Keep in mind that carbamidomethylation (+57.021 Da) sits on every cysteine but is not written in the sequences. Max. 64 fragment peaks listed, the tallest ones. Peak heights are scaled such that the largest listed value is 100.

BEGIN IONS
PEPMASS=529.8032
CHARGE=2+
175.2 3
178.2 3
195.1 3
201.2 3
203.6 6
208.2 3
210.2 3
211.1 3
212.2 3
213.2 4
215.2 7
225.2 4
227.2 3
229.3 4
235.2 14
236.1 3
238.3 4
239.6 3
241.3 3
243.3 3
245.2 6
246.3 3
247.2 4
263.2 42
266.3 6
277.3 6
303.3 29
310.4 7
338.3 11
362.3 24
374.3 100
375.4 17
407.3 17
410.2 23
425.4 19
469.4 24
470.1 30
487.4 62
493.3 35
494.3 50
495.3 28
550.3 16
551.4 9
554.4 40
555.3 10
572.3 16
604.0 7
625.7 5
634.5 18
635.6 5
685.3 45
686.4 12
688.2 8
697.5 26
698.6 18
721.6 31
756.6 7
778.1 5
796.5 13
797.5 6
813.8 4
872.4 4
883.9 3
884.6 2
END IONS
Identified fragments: 175.2 y1 | 208.2 b2-NH3 | 225.2 b2 | 303.3 y2 | 310.4 a3 | 338.3 b3 | 374.3 y3 | 375.4 y3 13C | 407.3 b4-H2O | 425.4 b4 | 487.4 y4 | 554.4 b5-H2O | 555.3 b5-H2O 13C | 572.3 b5 | 634.5 y5 | 635.6 y5 13C | 685.3 b6 | 686.4 b6 13C | 721.6 y6 | 756.6 b7 | 884.6 b8
Match: [Gln->pyro-Glu]-QLISFIAQR
Estimated probability: 99%
Also possible: n/a
Modified residues: cyclisation to pyroglutamate on the N-terminus
Molecular formula: C49H79N13O13
Theoretical neutral mass: 1057.5920 Da
Precursor error: -0.2 ppm
Share of listed intensity explained: 49%
Cleavages seen: 7 of 8
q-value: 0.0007

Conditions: The proteins had been digested by trypsin. Acquisition was done on LTQ Orbitrap Velos. Fragments were measured at unit resolution, so match them within 0.5 m/z.